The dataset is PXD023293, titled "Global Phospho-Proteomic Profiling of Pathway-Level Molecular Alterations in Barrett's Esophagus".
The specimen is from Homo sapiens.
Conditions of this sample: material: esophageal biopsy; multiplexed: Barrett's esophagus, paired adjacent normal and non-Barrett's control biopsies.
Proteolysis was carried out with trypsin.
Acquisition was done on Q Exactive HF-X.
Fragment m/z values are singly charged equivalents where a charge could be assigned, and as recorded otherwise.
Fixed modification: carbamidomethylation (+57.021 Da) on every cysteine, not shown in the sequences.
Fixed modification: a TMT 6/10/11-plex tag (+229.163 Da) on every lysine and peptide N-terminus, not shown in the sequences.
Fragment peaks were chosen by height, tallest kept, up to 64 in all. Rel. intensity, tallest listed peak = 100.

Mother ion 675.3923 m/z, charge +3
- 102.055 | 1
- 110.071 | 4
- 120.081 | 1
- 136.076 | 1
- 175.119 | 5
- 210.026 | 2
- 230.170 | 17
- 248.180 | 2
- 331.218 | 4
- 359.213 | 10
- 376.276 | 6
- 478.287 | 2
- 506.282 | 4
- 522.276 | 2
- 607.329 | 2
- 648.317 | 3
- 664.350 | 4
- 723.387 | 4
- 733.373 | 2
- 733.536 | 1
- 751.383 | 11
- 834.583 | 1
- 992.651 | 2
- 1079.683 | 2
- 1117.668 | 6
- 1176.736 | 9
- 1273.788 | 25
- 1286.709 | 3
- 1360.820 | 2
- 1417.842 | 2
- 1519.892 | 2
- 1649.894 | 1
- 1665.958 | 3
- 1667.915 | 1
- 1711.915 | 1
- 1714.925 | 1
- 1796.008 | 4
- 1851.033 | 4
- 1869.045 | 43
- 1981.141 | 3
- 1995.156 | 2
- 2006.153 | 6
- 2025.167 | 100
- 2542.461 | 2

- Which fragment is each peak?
  immonium E 102.055, immonium F 120.081, cleaved tag 230.170, a1 331.218, b1 359.213, y1 376.276, a2 478.287, b2 506.282, b3 607.329, b4 664.350, a5 723.387, b5-H2O 733.373, y2 733.536, b5 751.383, y3 834.583, y5 992.651, y6 1079.683, y7 1176.736, y8 1273.788, y9 1360.820, y10 1417.842, y12 1665.958

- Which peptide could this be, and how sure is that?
  EFTGSPPSSATKK
ID confidence: confident, 99%

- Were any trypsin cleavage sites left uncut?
  1 altogether: after K12.

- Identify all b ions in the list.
  b1, b2, b3, b4 and b5.

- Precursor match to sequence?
  Calculated m/z 675.3926 implies an error of -0.4 ppm.

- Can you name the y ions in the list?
  y1, y2, y3, y5, y6, y7, y8, y9, y10 and y12.